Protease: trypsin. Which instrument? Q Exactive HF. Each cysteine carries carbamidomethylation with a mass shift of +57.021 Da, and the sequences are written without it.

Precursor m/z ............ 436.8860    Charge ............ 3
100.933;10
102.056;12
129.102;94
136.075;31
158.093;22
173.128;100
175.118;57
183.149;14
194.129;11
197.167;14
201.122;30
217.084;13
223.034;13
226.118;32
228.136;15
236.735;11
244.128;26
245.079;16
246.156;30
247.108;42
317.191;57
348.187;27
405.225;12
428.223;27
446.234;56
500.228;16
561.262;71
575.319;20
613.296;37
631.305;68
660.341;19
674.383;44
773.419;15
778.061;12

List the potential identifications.
1. EYDKLVDEAAR - 99%

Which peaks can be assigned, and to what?
a1 (102.056), Y immonium (136.075), y1-NH3 (158.093), y1 (175.118), DK internal (244.128), y2 (246.156), y3 (317.191), y4-H2O (428.223), y4 (446.234), y5 (561.262), b5-H2O (631.305), y6 (660.341), y7 (773.419)

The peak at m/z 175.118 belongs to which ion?
m/z 175.118 is identified as y1, representing the last residue (R), charge 1+.